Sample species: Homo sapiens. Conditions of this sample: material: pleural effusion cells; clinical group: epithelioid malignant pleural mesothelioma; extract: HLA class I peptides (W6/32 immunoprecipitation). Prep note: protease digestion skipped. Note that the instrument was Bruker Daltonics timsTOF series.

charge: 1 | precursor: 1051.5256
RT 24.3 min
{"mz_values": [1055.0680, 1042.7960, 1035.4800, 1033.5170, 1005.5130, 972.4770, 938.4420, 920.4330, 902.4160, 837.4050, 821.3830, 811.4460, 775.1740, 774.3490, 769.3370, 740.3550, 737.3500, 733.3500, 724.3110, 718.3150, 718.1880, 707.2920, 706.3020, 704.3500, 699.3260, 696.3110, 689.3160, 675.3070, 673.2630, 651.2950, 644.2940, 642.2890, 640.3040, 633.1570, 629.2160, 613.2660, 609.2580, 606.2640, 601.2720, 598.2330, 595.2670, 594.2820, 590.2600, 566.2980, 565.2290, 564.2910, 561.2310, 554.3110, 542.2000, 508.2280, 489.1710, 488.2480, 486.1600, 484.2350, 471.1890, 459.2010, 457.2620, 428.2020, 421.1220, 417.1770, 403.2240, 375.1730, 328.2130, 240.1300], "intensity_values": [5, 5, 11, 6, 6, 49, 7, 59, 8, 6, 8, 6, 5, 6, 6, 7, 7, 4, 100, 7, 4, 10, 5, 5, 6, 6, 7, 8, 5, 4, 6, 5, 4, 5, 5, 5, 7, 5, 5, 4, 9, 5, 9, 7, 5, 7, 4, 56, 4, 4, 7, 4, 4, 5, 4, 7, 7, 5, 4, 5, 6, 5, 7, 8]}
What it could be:
* (pyro)-QEEKPEPVL, high, 99%
Modified residues: cyclisation to pyroglutamate on the N-terminus
Calculated monoisotopic mass: 1050.5233 Da
Precursor error: -4.8 ppm
Share of listed intensity explained: 47%
Cleavages seen: 6 of 8
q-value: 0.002
Protein: Ras GTPase-activating protein-binding protein 1 (G3BP1, Q13283)
Observed mass: 1050.518 Da
Peak labels:
328.2130  y3
457.2620  y4
554.3110  y5
811.4460  y7
595.2670  b5
724.3110  b6
821.3830  b7
920.4330  b8
706.3020  b6-18
707.2920  b6-17
902.4160  b8-18
696.3110  a6
1033.5170  precursor-18
484.2350  internal EEKP